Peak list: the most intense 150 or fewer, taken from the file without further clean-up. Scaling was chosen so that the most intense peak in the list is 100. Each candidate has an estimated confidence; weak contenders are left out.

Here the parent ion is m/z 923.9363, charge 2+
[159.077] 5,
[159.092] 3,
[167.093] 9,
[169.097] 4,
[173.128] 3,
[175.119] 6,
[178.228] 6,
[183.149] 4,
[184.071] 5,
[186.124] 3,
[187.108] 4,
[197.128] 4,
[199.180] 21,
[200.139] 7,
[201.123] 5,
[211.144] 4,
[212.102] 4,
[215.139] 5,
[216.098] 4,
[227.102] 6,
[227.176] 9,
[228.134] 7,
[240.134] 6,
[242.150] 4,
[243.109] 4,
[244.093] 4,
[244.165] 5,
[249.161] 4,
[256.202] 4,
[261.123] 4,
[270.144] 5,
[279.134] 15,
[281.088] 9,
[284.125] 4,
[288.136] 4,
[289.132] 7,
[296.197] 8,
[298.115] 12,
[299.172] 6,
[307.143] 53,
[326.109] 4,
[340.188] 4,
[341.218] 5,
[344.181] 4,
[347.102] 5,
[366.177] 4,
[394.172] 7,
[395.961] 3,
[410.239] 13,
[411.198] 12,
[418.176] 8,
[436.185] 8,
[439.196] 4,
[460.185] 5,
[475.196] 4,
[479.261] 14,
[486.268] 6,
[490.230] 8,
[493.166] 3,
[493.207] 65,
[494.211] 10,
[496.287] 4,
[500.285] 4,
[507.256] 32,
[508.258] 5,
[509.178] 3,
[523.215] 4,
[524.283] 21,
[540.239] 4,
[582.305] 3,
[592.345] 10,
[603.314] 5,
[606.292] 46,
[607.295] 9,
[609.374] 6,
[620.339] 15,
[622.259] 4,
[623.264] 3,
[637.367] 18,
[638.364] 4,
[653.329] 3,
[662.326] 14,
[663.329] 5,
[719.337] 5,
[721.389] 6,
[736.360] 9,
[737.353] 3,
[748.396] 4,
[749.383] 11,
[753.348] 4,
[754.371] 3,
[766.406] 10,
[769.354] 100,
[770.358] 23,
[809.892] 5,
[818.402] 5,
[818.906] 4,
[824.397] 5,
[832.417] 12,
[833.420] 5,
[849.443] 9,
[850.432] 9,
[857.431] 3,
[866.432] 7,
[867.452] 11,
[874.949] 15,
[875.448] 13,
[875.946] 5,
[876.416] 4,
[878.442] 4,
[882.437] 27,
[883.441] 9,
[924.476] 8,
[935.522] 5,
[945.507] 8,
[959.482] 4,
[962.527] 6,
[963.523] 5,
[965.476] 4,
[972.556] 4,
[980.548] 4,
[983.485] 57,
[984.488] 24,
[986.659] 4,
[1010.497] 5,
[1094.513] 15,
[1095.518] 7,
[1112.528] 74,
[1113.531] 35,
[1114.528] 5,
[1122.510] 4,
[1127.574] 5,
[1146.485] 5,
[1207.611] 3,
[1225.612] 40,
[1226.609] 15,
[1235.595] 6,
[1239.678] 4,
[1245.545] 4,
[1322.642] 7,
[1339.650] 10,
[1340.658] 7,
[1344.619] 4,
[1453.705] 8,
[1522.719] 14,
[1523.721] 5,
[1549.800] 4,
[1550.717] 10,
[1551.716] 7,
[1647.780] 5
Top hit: LLS[Phospho]NNLETIYLGEC[Carbamidomethyl]K - near certain, 99%
Formula: C77H128N19O29PS; Calculated mass: 1845.8584 Da; Explained intensity: 63%; Cleavages seen: 12 of 14; Residues whose order the peaks leave open: C14-K15
Peak assignments: 307.143 = y2 | 436.185 = y3 | 493.207 = y4 | 606.292 = y5 | 769.354 = y6 | 882.437 = y7 | 983.485 = y8 | 1112.528 = y9 | 1225.612 = y10 | 1339.650 = y11 | 1453.705 = y12 | 227.176 = b2 | 394.172 = b3 | 622.259 = b5 | 289.132 = y2-H2O | 418.176 = y3-H2O | 475.196 = y4-H2O | 965.476 = y8-H2O | 1094.513 = y9-H2O | 1207.611 = y10-H2O | 818.402 = y14-H3PO4++ | 296.197 = b3-H3PO4 | 410.239 = b4-H3PO4 | 524.283 = b5-H3PO4 | 637.367 = b6-H3PO4 | 766.406 = b7-H3PO4 | 867.452 = b8-H3PO4 | 980.548 = b9-H3PO4 | 1522.719 = b13-H2O | 199.180 = a2 | 366.177 = a3 | 874.949 = precursor-H3PO4++ | 197.128 = int(TI-H2O) | 200.139 = int(NL-CO) | 215.139 = int(TI) | 228.134 = int(NL) | 281.088 = int(LS[Phospho]) | 344.181 = int(LET) | 347.102 = int(GEC[Carbamidomethyl]) | 460.185 = int(LGEC[Carbamidomethyl]) | 509.178 = int(LS[Phospho]NN) | 494.211 = y4 iso1 | 607.295 = y5 iso1 | 623.264 = b5 iso1 | 638.364 = b6-H3PO4 iso1 | 770.358 = y6 iso1 | 818.906 = y14-H3PO4++ iso1 | 875.448 = precursor-H3PO4++ iso1 | 875.946 = precursor-H3PO4++ iso2 | 883.441 = y7 iso1 | 984.488 = y8 iso1 | 1095.518 = y9-H2O iso1 | 1113.531 = y9 iso1 | 1114.528 = y9 iso2 | 1226.609 = y10 iso1 | 1340.658 = y11 iso1 | 1523.721 = b13-H2O iso1

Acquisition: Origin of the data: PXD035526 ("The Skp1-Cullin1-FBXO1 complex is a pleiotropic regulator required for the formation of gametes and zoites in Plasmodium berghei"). Species: Plasmodium berghei anka. Sample conditions: strain: ANKA; extract: anti-HA co-immunoprecipitation.